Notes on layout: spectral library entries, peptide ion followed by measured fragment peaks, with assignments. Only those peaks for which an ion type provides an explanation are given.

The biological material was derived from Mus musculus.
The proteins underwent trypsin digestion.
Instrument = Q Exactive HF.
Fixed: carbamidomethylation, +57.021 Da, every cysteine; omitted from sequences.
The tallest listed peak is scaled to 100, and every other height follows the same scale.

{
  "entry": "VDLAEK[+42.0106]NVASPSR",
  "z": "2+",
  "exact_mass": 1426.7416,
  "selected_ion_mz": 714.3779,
  "mz_values": [328.19,359.20,517.27,730.39,900.49,1029.53],
  "intensity_values": [48,61,73,59,100,64],
  "ion": ["b3","y3","y5","y7","y8","y9"]
}
Chance of being right: 99%

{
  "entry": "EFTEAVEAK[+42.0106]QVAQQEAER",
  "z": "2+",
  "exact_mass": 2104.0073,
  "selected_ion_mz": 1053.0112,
  "mz_values": [175.12,249.12,259.11,277.12,375.20,449.20,489.20,504.24,560.24,578.25,632.29,659.30,760.35,831.39,930.47,1058.52,1228.62,1299.66,1411.69,1428.71,1527.76,1598.79],
  "intensity_values": [22,23,18,20,22,18,29,32,34,22,46,20,36,98,56,84,74,88,34,100,60,30],
  "ion": ["y1","a2","b2-H2O","b2","y3","int. FTEA","b4-H2O","y4","b5-H2O","b5","y5","b6-H2O","y6","y7","y8","y9","y10","y11","y12-NH3","y12","y13","y14"]
}
Chance of being right: 99%